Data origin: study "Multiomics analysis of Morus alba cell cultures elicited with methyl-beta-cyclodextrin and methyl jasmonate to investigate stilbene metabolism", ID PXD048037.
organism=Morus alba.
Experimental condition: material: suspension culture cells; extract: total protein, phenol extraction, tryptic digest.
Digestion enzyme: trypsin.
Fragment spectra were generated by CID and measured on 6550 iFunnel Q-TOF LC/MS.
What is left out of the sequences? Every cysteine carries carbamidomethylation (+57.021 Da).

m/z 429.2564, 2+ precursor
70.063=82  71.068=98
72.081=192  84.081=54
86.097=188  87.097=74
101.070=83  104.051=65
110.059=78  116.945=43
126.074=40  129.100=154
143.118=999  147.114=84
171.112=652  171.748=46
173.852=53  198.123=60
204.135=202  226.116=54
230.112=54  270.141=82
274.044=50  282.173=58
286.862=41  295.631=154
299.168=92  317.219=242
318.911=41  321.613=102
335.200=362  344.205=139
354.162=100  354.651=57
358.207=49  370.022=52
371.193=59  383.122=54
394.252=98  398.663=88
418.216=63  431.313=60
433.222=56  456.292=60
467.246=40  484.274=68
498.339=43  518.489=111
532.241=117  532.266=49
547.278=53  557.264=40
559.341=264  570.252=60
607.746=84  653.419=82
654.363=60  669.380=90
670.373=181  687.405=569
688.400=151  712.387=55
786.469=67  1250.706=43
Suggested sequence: AVQELLGK (near certain, 98%)
Formula: C38H68N10O12; Calculated mass: 856.5018 Da; Precursor mass error: -4.2 ppm; Share of listed intensity explained: 59%; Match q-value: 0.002; Observed mass: 856.498 Da; Order taken from the database: E4-L5
Annotated peaks:
70.063=82(unknown)  71.068=98(unknown)
72.081=192(imm V)  84.081=54(imm K-NH3)
86.097=188(imm L/I)  87.097=74(unknown)
101.070=83(imm Q)  104.051=65(unknown)
110.059=78(unknown)  116.945=43(unknown)
126.074=40(unknown)  129.100=154(unknown)
143.118=999(a(2))  147.114=84(y(1))
171.112=652(b(2))  171.748=46(unknown)
173.852=53(unknown)  198.123=60(unknown)
204.135=202(y(2))  226.116=54(unknown)
230.112=54(unknown)  270.141=82(unknown)
274.044=50(unknown)  282.173=58(unknown)
286.862=41(unknown)  295.631=154(unknown)
299.168=92(b(3))  317.219=242(y(3))
318.911=41(unknown)  321.613=102(unknown)
335.200=362(y(6)-H2O 2+)  344.205=139(y(6) 2+)
354.162=100(unknown)  354.651=57(unknown)
358.207=49(unknown)  370.022=52(unknown)
371.193=59(QEL internal)  383.122=54(unknown)
394.252=98(unknown)  398.663=88(unknown)
418.216=63(unknown)  431.313=60(unknown)
433.222=56(unknown)  456.292=60(unknown)
467.246=40(unknown)  484.274=68(QELL internal)
498.339=43(unknown)  518.489=111(unknown)
532.241=117(unknown)  532.266=49(unknown)
547.278=53(unknown)  557.264=40(unknown)
559.341=264(y(5))  570.252=60(unknown)
607.746=84(unknown)  653.419=82(unknown)
654.363=60(unknown)  669.380=90(y(6)-H2O)
670.373=181(y(6)-NH3)  687.405=569(y(6))
688.400=151(unknown)  712.387=55(unknown)
786.469=67(y(7))  1250.706=43(unknown)